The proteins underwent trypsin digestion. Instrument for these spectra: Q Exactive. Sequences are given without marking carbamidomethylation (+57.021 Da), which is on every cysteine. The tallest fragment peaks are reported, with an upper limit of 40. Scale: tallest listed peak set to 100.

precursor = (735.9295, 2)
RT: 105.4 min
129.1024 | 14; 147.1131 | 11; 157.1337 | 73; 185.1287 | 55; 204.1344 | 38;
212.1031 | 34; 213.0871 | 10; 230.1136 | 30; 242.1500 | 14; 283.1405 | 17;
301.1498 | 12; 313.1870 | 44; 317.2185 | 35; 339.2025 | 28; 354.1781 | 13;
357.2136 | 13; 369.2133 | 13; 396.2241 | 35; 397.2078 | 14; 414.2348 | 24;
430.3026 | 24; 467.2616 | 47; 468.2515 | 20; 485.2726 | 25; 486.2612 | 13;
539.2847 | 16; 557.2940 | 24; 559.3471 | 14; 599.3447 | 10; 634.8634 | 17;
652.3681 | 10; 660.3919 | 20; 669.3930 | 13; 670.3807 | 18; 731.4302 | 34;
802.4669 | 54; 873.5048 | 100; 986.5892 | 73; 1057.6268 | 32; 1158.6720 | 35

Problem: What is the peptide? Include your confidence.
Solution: AIQTAIAAATEILGK (confidence 99%)

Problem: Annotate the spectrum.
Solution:
129.1024,y1-H2O
147.1131,y1
157.1337,a2
185.1287,b2
204.1344,y2
212.1031,int. QT-H2O
230.1136,int. QT
242.1500,int. IQ
283.1405,int. QTA-H2O
301.1498,int. QTA
313.1870,b3
317.2185,y3
357.2136,y7-H2O^2
396.2241,b4-H2O
397.2078,b4-NH3
414.2348,b4
430.3026,y4
467.2616,b5-H2O
485.2726,b5
559.3471,y5
634.8634,y13-H2O^2
652.3681,b7-NH3
660.3919,y6
669.3930,b7
731.4302,y7
802.4669,y8
873.5048,y9
986.5892,y10
1057.6268,y11
1158.6720,y12

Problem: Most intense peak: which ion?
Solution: m/z 873.5048 is assigned as y9, that is, the last 9 residues (AAATEILGK), charge 1+.

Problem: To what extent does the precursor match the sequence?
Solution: The error is -0.6 ppm, given a calculated m/z of 735.9299.

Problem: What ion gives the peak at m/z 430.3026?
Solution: The peak at m/z 430.3026 belongs to y4, i.e. the last 4 residues (ILGK), charge 1+.

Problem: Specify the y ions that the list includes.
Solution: y1, y2, y3, y4, y5, y6, y7, y8, y9, y10, y11 and y12.